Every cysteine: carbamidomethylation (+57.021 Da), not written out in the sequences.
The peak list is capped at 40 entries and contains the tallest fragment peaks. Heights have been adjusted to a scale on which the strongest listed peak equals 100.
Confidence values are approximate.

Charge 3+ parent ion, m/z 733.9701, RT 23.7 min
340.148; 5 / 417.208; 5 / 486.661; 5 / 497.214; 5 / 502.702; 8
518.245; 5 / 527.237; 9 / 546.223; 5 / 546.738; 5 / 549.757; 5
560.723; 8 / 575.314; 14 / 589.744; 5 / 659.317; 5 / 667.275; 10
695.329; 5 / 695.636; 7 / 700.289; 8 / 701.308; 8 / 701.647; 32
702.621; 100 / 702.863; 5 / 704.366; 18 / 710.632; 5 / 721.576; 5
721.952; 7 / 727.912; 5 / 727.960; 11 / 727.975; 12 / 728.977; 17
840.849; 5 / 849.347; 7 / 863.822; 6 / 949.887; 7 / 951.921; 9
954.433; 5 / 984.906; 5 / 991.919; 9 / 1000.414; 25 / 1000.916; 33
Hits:
#1 AETNSRVS(+79.97)GVDGY(+79.97)ETEGIR [75%]
#2 AETNS(+79.97)RVSGVDGY(+79.97)ETEGIR [5%]
The doubt is over which residue is modified.
From protein: DNA replication licensing factor MCM6 (MCM6, Q14566); Protein positions: 264-282; Precursor neutral mass: 2198.888 Da
Fragment assignments, taking the likeliest candidate: y17(2+)+i (1000.916), y17(2+) (1000.414), y6 (704.366), y5 (575.314), prec-H2O(3+) (727.960), y17(3+) (667.275), y8(2+) (502.702), prec-H3PO4(3+) (701.308), y16(2+) (949.887), y14(2+) (849.347), b15(2+) (863.822), b11-H3PO4(2+) (549.757), b11-H2O(2+) (589.744), y14-NH3(2+) (840.849), b6 (659.317)

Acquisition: The material is from Homo sapiens. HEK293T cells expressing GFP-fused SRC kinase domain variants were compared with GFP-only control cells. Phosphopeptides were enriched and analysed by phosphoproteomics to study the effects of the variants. The digestion used trypsin.